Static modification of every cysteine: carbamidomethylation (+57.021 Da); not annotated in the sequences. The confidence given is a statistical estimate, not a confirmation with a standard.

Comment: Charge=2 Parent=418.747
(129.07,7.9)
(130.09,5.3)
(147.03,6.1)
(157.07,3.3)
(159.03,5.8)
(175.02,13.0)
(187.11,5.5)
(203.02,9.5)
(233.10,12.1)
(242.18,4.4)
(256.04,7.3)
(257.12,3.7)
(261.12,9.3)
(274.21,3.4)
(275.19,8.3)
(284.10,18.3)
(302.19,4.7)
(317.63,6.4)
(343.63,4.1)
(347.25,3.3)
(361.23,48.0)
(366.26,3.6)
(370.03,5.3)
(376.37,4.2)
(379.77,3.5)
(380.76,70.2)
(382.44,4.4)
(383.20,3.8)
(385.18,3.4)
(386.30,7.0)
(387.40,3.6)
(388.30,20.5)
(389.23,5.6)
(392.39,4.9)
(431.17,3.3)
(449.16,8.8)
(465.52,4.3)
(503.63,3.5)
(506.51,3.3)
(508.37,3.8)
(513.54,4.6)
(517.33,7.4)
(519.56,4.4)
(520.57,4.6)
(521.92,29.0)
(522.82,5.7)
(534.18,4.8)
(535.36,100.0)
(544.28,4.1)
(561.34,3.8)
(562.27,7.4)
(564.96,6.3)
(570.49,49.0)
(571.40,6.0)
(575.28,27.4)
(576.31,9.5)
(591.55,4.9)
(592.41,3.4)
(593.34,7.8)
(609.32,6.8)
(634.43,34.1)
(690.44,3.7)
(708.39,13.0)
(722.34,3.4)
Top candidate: DSVFIKK, 99%
Mods: none | Chemical formula: C39H65N9O11 | Cleavages seen: 6 of 6 | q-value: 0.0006 | Precursor neutral mass: 835.479 Da | Order not fixed by the main ion series: none
Matched peaks:
- y1, 147.03
- y2, 275.19
- y3, 388.30
- y4, 535.36
- y5, 634.43
- y6(2+), 361.23
- b2, 203.02
- b3, 302.19
- b4, 449.16
- b5, 562.27
- b6, 690.44
- y1-18, 129.07
- b3-18, 284.10
- b4-18, 431.17
- b5-18, 544.28
- a2, 175.02
- a3, 274.21
- y3 M+1, 389.23

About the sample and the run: Species listed for the study: Mus musculus and Rattus norvegicus. Digestion of the proteins employed trypsin. Method used for fragmentation: CID. Low-resolution MS/MS; allow 0.5 m/z on fragment masses.